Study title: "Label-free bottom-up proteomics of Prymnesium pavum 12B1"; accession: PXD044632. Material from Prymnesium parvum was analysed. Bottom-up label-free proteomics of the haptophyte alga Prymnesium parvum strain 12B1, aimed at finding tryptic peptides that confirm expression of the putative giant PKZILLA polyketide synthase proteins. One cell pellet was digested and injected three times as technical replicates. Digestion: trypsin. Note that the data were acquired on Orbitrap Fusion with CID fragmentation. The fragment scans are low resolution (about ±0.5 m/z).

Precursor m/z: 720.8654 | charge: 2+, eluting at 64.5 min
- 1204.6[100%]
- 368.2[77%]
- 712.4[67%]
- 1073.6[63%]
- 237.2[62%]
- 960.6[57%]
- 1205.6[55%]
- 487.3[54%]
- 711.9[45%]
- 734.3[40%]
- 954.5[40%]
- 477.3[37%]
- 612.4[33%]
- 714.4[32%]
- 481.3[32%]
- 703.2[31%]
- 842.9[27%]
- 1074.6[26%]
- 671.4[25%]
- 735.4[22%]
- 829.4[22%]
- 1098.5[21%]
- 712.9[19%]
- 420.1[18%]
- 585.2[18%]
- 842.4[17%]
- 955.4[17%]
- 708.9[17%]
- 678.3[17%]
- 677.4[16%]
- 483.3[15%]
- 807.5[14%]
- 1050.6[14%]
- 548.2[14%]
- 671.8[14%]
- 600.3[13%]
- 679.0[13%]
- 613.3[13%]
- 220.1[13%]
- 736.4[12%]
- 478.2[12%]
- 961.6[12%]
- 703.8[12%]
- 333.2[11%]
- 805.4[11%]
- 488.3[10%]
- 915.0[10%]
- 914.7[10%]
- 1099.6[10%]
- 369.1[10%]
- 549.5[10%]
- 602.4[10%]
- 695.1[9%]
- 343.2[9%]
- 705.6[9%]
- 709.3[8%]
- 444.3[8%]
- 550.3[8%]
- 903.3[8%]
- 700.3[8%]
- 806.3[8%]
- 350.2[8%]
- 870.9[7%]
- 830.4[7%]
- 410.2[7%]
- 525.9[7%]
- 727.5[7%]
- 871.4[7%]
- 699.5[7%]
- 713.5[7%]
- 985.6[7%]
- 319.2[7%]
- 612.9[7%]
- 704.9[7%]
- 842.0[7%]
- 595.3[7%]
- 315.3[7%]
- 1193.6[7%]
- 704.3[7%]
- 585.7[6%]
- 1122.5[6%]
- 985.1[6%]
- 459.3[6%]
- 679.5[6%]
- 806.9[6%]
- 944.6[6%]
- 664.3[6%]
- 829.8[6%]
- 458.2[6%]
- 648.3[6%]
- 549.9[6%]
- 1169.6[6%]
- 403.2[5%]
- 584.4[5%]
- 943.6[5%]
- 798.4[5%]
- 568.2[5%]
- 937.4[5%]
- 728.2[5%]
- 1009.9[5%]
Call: VHMIMDNLPAATK (99%)
Elemental formula: C62H105N17O18S2 | Theoretical neutral mass: 1439.7265 Da | Error: -7.1 ppm | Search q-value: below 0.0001 | Source protein: Transmembrane 9 superfamily member (AB1Y20_015891, A0AB34K1I3) | Residues: 126-138 | Taxon: Prymnesium parvum | Precursor neutral mass: 1439.716 Da
Assignments:
1204.6: y11
368.2: b3
1073.6: y10
237.2: b2
960.6: y9
1205.6: y11 isotope
487.3: y5
711.9: precursor-H2O 2+
954.5: b8
612.4: b5
714.4: y7
481.3: b4
1074.6: y10 isotope
671.4: y12 2+
829.4: y8
955.4: b8 isotope
600.3: y6
961.6: y9 isotope
488.3: y5 isotope
369.1: b3 isotope
709.3: b6-H2O
350.2: b3-H2O
727.5: b6
319.2: y3
1193.6: b11
1122.5: b10
584.4: a5
943.6: y9-NH3
937.4: b8-NH3